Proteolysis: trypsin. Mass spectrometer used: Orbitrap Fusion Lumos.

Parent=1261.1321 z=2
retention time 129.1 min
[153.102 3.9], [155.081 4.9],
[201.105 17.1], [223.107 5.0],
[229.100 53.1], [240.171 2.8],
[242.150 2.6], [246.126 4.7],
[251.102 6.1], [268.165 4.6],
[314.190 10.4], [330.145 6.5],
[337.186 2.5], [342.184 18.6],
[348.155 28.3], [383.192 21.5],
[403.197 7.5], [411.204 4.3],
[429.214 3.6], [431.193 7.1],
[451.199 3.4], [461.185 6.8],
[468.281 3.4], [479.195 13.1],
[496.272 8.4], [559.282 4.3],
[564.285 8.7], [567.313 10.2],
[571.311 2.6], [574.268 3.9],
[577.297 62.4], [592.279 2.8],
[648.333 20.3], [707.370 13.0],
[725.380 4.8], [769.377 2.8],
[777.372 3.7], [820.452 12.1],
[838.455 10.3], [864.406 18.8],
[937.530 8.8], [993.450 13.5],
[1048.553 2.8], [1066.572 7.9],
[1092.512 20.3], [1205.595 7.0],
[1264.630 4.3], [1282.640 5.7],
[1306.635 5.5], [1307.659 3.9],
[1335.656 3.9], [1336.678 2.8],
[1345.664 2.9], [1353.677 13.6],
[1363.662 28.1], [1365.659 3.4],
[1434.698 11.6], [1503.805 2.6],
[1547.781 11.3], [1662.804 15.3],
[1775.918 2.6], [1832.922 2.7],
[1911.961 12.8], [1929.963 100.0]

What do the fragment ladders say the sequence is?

With a charge of 2+, the precursor at m/z 1261.1321 amounts to 2520.250 Da as a neutral molecule.

y series | from C-terminus | start H2O + H+ (19.018):
y(n) 577.297: +558.279 = an unresolved gap
y(n) 648.333: +71.036 = A
y(n) 777.372: +129.039 = E
y(n) 864.406: +87.034 = S
y(n) 993.450: +129.044 = E
y(n) 1092.512: +99.062 = V
y(n) 1205.595: +113.083 = L/I
y(n) 1306.635: +101.040 = T
y(n) 1363.662: +57.027 = G
y(n) 1434.698: +71.036 = A
y(n) 1547.781: +113.083 = L/I
y(n) 1662.804: +115.023 = D
y(n) 1832.922: +170.118 = possibly A + V, or G + L/I
y(n) 1929.963: +97.041 = P
Gap from the last y ion to MH+: 591.29 = an unresolved gap

b series from the N-terminal end, starting value H+ (1.007):
b2 251.102: +250.095 = possibly S + Y
b3 348.155: +97.053 = P
b4 479.195: +131.040 = M
b5 592.279: +113.084 = L/I

Sequence with mass gaps: {250.095}PMLP{170.118}DLAGTLVESEA{558.279}. Any L could be I.

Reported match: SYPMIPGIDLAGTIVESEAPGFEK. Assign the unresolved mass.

250.095 Da is SY, whose residues add up to 250.095.
170.118 Da is GI, whose residues add up to 170.106.
558.279 Da is PGFEK, whose residues add up to 558.280.
The peptide's calculated mass is 2520.246 Da.

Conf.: 0.99
Peak assignments: 577.297 (y5) | 648.333 (y6) | 777.372 (y7) | 864.406 (y8) | 993.450 (y9) | 1092.512 (y10) | 1205.595 (y11) | 1306.635 (y12) | 1363.662 (y13) | 1434.698 (y14) | 1547.781 (y15) | 1662.804 (y16) | 1775.918 (y17) | 1832.922 (y18) | 1929.963 (y19) | 251.102 (b2) | 348.155 (b3) | 479.195 (b4) | 592.279 (b5) | 559.282 (y5-18) | 1345.664 (y13-18) | 1911.961 (y19-18) | 330.145 (b3-18) | 461.185 (b4-18) | 574.268 (b5-18) | 223.107 (a2) | 451.199 (a4) | 564.285 (a5) | 155.081 (int(PG)) | 201.105 (int(PM-28)) | 229.100 (int(PM)) | 242.150 (int(LAG)) | 268.165 (int(IPG)) | 342.184 (int(PMI)) | 383.192 (int(PGID)) | 431.193 (int(PGFE)) | 496.272 (int(PGIDL)) | 567.313 (int(PGIDLA))